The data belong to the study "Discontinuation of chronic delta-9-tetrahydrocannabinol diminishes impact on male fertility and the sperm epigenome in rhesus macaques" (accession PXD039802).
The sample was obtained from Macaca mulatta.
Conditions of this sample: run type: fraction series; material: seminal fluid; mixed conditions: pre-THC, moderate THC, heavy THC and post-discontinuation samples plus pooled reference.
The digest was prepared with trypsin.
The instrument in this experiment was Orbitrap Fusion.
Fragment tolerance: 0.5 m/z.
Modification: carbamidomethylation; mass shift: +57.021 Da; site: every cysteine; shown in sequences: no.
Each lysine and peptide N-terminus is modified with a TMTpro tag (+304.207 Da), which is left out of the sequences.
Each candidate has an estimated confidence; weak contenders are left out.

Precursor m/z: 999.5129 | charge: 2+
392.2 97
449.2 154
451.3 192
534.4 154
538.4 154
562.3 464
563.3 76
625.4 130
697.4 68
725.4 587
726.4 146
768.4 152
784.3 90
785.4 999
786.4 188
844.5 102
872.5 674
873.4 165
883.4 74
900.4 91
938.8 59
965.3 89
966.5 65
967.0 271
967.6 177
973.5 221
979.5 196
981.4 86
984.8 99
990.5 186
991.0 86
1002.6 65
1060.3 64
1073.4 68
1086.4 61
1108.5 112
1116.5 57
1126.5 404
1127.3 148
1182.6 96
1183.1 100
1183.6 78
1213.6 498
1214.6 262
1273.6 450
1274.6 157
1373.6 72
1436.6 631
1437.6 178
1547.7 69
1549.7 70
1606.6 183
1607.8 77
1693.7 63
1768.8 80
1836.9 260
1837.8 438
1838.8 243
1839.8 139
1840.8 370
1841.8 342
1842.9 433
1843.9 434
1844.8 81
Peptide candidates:
* SGIYFEPDCSSK (0.99)
Theoretical neutral mass: 1997.0061 Da; Precursor mass error: +2.6 ppm; Share of listed intensity explained: 66%; Cleavages seen: 10 of 11; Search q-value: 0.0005; Measured neutral mass: 1997.011 Da; Residues whose order the peaks leave open: E6-P7
Marked peaks:
- 451.3: y1 +K
- 538.4: y2 +S
- 625.4: y3 +S
- 785.4: y4 +C
- 900.4: y5 +D
- 1126.5: y7 +EP
- 1273.6: y8 +F
- 1436.6: y9 +Y
- 1549.7: y10 +I
- 1606.6: y11 +G
- 392.2: b1 +S
- 449.2: b2 +G
- 562.3: b3 +I
- 725.4: b4 +Y
- 872.5: b5 +F
- 1213.6: b8 +EPD
- 1373.6: b9 +C
- 1547.7: b11 +SS
- 768.4: y4-NH3
- 883.4: y5-NH3
- 979.5: y6-H2O
- 1108.5: y7-H2O
- 534.4: a3
- 697.4: a4
- 844.5: a5
- 973.5: a6
- 990.5: prec-H2O++
- 563.3: b3 isotope
- 726.4: b4 isotope
- 786.4: y4 isotope
- 873.4: b5 isotope
- 1127.3: y7 isotope
- 1214.6: b8 isotope
- 1274.6: y8 isotope
- 1437.6: y9 isotope
- 1607.8: y11 isotope